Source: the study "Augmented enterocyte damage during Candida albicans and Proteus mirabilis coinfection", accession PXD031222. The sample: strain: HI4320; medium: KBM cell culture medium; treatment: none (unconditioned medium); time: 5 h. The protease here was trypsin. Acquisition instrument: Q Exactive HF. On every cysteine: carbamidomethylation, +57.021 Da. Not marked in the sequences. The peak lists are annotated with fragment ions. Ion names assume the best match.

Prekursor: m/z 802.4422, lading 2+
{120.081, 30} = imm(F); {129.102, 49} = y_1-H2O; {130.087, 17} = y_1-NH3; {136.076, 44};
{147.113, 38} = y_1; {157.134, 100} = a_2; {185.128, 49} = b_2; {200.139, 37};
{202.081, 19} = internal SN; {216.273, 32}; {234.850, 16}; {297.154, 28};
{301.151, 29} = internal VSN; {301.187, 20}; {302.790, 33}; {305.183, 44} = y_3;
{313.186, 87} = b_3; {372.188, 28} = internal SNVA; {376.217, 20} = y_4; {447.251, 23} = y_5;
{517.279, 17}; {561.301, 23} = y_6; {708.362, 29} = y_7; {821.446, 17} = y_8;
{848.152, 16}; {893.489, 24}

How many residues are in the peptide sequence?
Length: 16 residues.

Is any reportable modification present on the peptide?
None to report.

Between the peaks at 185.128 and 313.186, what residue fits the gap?
A gap of 128.058 fits glutamine (Q), residue mass 128.059.

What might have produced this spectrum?
#1 AIQVSNVAIFNAATGK (prob. 99%)

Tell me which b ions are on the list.
b2 and b3.